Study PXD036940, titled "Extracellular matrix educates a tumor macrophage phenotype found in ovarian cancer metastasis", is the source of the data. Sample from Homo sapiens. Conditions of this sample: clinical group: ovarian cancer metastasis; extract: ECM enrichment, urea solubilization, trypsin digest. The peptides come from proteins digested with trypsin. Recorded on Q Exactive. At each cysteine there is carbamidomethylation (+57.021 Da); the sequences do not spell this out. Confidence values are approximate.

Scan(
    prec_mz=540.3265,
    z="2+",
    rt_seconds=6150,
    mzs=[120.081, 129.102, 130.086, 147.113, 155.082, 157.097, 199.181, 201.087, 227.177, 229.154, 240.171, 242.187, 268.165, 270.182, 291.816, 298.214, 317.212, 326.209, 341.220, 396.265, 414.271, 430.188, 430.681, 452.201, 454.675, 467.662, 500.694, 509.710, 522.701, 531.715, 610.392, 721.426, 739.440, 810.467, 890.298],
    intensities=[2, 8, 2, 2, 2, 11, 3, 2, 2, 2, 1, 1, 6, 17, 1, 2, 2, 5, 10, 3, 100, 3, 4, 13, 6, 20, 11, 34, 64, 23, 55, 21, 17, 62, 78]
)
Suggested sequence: [+43.0058]-LLAEPVPGIK (confidence 0.90)
Precursor error: -0.2 ppm
Intensity explained: 53%
Backbone bonds with an ion: 6 of 9
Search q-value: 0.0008
Order taken from the database: P5-V6, P7-I9
Peak identities: y4 (414.271) | y8 (810.467) | y6 (610.392) | y7-H2O (721.426) | b2 (270.182) | y7 (739.440) | b1 (157.097) | b3 (341.220) | a1 (129.102) | internal PGI (268.165) | internal PG (155.082) | y1 (147.113) | y1-NH3 (130.086) | internal AE (201.087) | a2 (242.187)